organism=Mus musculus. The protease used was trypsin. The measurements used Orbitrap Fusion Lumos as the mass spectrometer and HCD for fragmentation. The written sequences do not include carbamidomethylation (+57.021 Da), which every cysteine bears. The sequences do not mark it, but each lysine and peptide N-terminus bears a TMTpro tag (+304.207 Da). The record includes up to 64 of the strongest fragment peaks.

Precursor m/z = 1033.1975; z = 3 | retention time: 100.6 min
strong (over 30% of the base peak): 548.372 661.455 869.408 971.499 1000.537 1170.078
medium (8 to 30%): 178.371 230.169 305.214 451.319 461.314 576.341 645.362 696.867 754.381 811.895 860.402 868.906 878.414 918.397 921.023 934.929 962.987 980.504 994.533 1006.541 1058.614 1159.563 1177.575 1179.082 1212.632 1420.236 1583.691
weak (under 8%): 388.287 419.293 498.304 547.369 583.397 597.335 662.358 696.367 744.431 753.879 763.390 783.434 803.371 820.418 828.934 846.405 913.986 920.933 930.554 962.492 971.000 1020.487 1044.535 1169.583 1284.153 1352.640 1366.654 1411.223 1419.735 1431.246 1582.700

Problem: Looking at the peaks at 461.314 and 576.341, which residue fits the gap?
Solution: That is a gap of 115.027, so it matches aspartate (D) (residue mass 115.027).

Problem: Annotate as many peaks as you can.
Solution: y(1) (451.32) | y(2) (548.37) | y(3) (661.46) | y(6) (930.55) | y(8) (1058.61) | y(15)²⁺ (921.02) | b(1) (461.31) | b(2) (576.34) | b(16)²⁺ (1020.49) | b(3)-H3PO4 (645.36) | b(4)-H3PO4 (744.43) | b(8)-H3PO4 (1044.54) | b(9)-H3PO4 (1159.56) | b(13)-H3PO4²⁺ (828.93) | b(13)-NH3²⁺ (869.41) | b(15)-H3PO4²⁺ (913.99) | b(16)-H3PO4²⁺ (971.50) | b(21)-H3PO4²⁺ (1170.08) | parent-H3PO4³⁺ (1000.54) | int(REVL) (498.30) | cleaved tag (305.21)

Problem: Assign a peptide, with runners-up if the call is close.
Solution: RDS[+79.9663]VGGEGDREVLLGDAGPGDLPK (confidence 99%)